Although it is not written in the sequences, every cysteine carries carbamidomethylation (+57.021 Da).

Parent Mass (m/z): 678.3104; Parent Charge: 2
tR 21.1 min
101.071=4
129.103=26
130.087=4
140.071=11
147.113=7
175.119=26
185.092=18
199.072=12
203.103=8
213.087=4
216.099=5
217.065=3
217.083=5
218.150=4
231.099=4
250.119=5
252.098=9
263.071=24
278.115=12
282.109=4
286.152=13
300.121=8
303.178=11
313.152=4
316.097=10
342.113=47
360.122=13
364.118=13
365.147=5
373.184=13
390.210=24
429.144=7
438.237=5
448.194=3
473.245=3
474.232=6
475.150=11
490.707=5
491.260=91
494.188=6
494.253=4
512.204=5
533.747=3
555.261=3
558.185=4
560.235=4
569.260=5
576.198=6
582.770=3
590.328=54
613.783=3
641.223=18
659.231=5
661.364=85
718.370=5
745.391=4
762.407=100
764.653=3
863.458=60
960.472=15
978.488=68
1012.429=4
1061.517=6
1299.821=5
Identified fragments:
y1 +R 175.119
y2 +Q 303.178
y3 +S 390.210
y4 +T 491.260
y5 +V 590.328
y6 +A 661.364
y7 +T 762.407
y8 +T 863.458
y9 +D 978.488
y11²⁺ +TM[+15.9949] 613.783
b2 +ET 231.099
y2-NH3 286.152
y3-NH3 373.184
y4-H2O 473.245
y4-NH3 474.232
y7-NH3 745.391
y9-H2O 960.472
b2-H2O 213.087
b3-H2O 360.122
b4-H2O 475.150
b5-H2O 576.198
a2 203.103
int(DT-H2O) 199.072
int(SQ) 216.099
int(DT) 217.083
int(M[+15.9949]D) 263.071
int(TM[+15.9949]D) 364.118
imm(Q) 101.071
Top hit: ETM[+15.9949]DTTAVTSQR [99%]
Modified residues: oxidation on M3
Precursor error: +2.1 ppm
Matched intensity: 71%
From protein: Uncharacterized protein (HMPREF9195_01592, A0AA87TG80)
Location: 315-326
Observed mass: 1354.606 Da
Order not shown by the fragments: none

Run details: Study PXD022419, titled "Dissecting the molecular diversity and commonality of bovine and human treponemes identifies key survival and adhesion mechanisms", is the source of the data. Protein cleavage by trypsin. Which instrument? Q Exactive.